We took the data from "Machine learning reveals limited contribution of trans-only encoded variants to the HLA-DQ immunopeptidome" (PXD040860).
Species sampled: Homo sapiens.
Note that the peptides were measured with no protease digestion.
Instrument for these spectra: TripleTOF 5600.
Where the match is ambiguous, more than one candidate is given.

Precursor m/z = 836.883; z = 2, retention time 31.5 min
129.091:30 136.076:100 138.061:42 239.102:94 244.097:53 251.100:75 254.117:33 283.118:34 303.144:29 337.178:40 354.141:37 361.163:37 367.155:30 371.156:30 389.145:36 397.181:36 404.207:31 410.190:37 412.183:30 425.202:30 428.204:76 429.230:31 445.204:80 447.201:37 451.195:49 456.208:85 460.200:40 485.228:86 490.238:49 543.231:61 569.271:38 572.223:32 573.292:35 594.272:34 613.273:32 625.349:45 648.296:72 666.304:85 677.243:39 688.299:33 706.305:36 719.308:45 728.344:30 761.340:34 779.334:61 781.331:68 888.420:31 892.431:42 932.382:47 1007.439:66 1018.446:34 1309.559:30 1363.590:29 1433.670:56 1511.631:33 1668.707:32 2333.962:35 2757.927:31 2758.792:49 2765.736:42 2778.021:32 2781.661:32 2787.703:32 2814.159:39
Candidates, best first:
1) DGAQLYMIDPSGVSYG [confident, 99%]
Monoisotopic mass: 1671.7450 Da | Bond coverage: 8 of 15 | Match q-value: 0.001 | Protein match: Proteasome subunit alpha type-3 (PSMA3, P25788) | Species: Homo sapiens | Precursor neutral mass: 1671.751 Da
Interpreted peaks:
239.10	y2
425.20	y4
666.30	y7
781.33	y8
244.10	b3
485.23	b5
648.30	b6
779.33	b7
892.43	b8
1007.44	b9
354.14	b4-H2O
136.08	imm. Y